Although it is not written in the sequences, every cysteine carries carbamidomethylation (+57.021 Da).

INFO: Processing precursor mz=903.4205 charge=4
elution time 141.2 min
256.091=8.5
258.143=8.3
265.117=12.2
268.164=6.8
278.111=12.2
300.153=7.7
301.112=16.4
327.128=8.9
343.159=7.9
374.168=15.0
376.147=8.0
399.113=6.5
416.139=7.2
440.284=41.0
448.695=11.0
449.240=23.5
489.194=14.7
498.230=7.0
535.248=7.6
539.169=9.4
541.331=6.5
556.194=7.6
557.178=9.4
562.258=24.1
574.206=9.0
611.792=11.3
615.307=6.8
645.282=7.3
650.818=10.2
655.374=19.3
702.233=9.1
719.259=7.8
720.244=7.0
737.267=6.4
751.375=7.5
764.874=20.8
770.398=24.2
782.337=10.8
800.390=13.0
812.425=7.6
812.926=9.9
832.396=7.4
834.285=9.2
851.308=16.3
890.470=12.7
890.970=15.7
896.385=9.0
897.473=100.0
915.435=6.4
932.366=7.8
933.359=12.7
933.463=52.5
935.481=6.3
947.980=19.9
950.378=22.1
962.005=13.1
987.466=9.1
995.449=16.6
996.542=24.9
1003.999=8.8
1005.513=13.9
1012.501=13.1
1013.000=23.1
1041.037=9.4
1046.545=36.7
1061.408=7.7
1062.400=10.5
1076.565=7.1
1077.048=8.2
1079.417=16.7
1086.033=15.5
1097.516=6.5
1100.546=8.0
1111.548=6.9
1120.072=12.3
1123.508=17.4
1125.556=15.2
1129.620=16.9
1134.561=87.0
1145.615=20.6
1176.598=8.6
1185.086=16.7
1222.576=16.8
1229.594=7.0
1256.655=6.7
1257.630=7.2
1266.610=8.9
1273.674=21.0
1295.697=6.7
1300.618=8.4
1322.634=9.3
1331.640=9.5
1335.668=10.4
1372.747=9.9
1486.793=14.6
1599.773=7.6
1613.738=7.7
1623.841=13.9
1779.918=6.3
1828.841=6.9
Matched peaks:
440.284 y4
541.331 y5
655.374 y6
770.398 y7
933.463 y8
1046.545 y9
1145.615 y10
1273.674 y11
1372.747 y12
1486.793 y13
1623.841 y14
812.425 y14++
1779.918 y16
890.470 y16++
947.980 y17++
1012.501 y18++
1086.033 y19++
1134.561 y20++
1185.086 y21++
1266.610 y22++
301.112 b3
416.139 b4
574.206 b6
737.267 b7
851.308 b8
950.378 b9
1079.417 b10
1256.655 y11-NH3
1125.556 y20-H2O++
1322.634 y23-NH3++
399.113 b4-NH3
556.194 b6-H2O
557.178 b6-NH3
719.259 b7-H2O
720.244 b7-NH3
834.285 b8-NH3
932.366 b9-H2O
933.359 b9-NH3
1061.408 b10-H2O
1062.400 b10-NH3
265.117 int. TY
278.111 int. YN
343.159 int. NVE
374.168 int. PFE
489.194 int. PFEN[Deamidated]
645.282 int. PFEN[Deamidated]GV
812.926 y14++ 13C
890.970 y16++ 13C
1013.000 y18++ 13C
Best hit: DNADGTYNVEYTPFEN[Deamidated]GVHNVQVLYDNTPVPK (confident)
Theoretical neutral mass: 3609.6536 Da; Intensity explained: 55%; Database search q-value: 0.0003; Protein match: Filamin B (FLNB, A0A671XTP3); Location: 1291-1322; Protein's organism: Sparus aurata; Order not shown by the fragments: D1-A3, G5-T6, G17-V18, P29-K32

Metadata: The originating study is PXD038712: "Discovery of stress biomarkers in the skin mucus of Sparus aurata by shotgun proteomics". The sample was taken from Sparus aurata. The sample: material: skin mucus; treatment: hypoxia. Peptides were produced with trypsin as the protease. MS instrument: Q Exactive.